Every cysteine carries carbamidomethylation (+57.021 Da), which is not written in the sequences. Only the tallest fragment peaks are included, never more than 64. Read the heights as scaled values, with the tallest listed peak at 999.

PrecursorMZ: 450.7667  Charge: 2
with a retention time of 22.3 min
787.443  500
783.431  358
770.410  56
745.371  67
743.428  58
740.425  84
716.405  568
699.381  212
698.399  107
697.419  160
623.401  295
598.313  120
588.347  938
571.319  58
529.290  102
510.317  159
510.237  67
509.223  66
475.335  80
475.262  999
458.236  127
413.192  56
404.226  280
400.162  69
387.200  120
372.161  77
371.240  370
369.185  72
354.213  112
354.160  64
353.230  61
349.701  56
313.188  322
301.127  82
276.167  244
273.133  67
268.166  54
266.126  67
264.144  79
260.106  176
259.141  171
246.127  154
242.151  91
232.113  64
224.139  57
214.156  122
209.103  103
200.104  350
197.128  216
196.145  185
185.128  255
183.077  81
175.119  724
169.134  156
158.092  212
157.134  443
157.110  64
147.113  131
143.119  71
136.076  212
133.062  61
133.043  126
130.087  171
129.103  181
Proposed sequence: IAQLAQTR (confidence 99%)
Mods: none
Formula: C38H69N13O12
Protein: Polyribonucleotide nucleotidyltransferase (pnp, B4F2C3)
Protein positions: 246-253
Species: Proteus mirabilis
Annotated peaks:
175.119,y1
276.167,y2
404.226,y3
475.262,y4
588.347,y5
716.405,y6
787.443,y7
185.128,b2
313.188,b3
157.110,y1-H2O
158.092,y1-NH3
259.141,y2-NH3
387.200,y3-NH3
458.236,y4-NH3
571.319,y5-NH3
698.399,y6-H2O
699.381,y6-NH3
349.701,y6-H2O²⁺
770.410,y7-NH3
157.134,a2
200.104,int(AQ)
214.156,int(QL-CO)
242.151,int(QL)

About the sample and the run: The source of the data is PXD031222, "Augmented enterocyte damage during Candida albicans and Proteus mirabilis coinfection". The study's record names Candida albicans and Proteus mirabilis HI4320. Conditions of this sample: strain: HI4320; medium: KBM cell culture medium; treatment: none (unconditioned medium); time: 5 h. Proteolytic enzyme: trypsin. The mass spectrometer was Q Exactive HF.